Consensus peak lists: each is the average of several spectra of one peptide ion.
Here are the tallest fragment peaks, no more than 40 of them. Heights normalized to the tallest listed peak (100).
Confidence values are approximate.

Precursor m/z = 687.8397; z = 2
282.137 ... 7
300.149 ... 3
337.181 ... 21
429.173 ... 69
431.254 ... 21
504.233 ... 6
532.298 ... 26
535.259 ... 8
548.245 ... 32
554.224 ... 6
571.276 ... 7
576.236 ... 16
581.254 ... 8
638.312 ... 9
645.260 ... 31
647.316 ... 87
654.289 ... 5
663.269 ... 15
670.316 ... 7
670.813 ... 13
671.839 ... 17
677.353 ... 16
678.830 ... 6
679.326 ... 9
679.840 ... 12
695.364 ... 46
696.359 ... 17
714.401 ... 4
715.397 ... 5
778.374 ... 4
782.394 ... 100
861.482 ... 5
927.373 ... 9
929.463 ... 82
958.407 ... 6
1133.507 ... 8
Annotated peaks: 282.137 b3-NH3, 429.173 b4-NH3, 431.254 y4, 532.298 y5, 576.236 b5-NH3, 663.269 b6-NH3, 677.353 y6-H2O, 678.830 precursor-H2O++, 679.326 precursor-NH3++, 695.364 y6, 696.359 y6 M+1, 782.394 y7, 927.373 b8-NH3, 929.463 y8, 1133.507 y10
Rank 1: QIGM(ox)FSYTGLNK
Assignment confidence: 99%
Mods: oxidation on M4; Elemental formula: C61H95N15O19S; Calculated mass: 1373.6649 Da; Bond coverage: 6 of 11; Order taken from the database: Q1-I2, G3-M4, G9-K12

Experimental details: The material is from Zea mays. Fragmentation type: CID.